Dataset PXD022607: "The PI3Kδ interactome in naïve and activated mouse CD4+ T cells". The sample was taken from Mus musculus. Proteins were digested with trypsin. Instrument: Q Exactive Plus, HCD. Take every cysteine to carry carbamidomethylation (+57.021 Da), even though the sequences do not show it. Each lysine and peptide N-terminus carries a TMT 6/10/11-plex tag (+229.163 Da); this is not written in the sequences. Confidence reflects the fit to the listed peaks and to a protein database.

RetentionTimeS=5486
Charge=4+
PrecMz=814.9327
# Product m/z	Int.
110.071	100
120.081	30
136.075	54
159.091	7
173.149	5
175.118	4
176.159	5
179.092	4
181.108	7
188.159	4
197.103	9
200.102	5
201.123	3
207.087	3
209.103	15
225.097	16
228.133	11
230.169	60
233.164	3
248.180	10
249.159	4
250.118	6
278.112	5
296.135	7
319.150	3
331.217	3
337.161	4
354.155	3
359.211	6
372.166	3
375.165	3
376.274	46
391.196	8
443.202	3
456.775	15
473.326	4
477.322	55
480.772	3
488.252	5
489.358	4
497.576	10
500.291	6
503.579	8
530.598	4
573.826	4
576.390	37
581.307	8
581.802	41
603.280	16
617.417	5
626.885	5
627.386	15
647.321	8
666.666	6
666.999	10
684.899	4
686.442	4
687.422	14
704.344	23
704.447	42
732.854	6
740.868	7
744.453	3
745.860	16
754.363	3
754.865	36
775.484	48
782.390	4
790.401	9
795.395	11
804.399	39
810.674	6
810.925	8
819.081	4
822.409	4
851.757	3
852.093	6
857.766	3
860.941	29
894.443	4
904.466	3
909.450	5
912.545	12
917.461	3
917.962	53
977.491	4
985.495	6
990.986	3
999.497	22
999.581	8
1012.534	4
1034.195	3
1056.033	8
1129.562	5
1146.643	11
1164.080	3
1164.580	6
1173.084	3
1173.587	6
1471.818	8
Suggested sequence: EEN[Deamidated]KSDMNTVLNYIFSHAQVTK, 99%
Modified residues: deamidation on N3; Molecular formula: C135[13C]12H233N32[15N]3O45S; Monoisotopic mass: 3255.7054 Da; Mass error: -1.1 ppm; Backbone bonds with an ion: 20 of 21
What each peak is:
- 376.274: y1
- 477.322: y2
- 576.390: y3
- 704.447: y4
- 775.484: y5
- 912.545: y6
- 456.775: y6 2+
- 999.581: y7
- 500.291: y7 2+
- 1146.643: y8
- 573.826: y8 2+
- 359.211: b1
- 488.252: b2
- 603.280: b3
- 480.772: b4 2+
- 581.802: b6 2+
- 647.321: b7 2+
- 704.344: b8 2+
- 754.865: b9 2+
- 804.399: b10 2+
- 860.941: b11 2+
- 917.962: b12 2+
- 999.497: b13 2+
- 1056.033: b14 2+
- 1129.562: b15 2+
- 1173.084: b16 2+
- 851.757: b18 3+
- 894.443: b19 3+
- 686.442: y4-H2O
- 687.422: y4-NH3
- 745.860: b9-H2O 2+
- 795.395: b10-H2O 2+
- 909.450: b12-NH3 2+
- 990.986: b13-NH3 2+
- 1164.080: b16-H2O 2+
- 1164.580: b16-NH3 2+
- 331.217: a1
- 810.674: precursor-NH3 4+
- 181.108: int(HA-CO)
- 197.103: int(SH-CO)
- 200.102: int(AQ)
- 201.123: int(TV)
- 207.087: int(SH-H2O)
- 209.103: int(HA)
- 225.097: int(SH)
- 228.133: int(LN)
- 250.118: int(NY-CO)
- 278.112: int(NY)
- 296.135: int(SHA)
- 337.161: int(HAQ)
- 354.155: int(FSH-H2O)
- 372.166: int(FSH)
- 391.196: int(LNY)
- 443.202: int(FSHA)
- 110.071: immonium H
- 120.081: immonium F
- 136.075: immonium Y
- 230.169: cleaved tag
- 810.925: precursor-NH3 4+ isotope
- 852.093: b18 3+ isotope
- 1173.587: b16 2+ isotope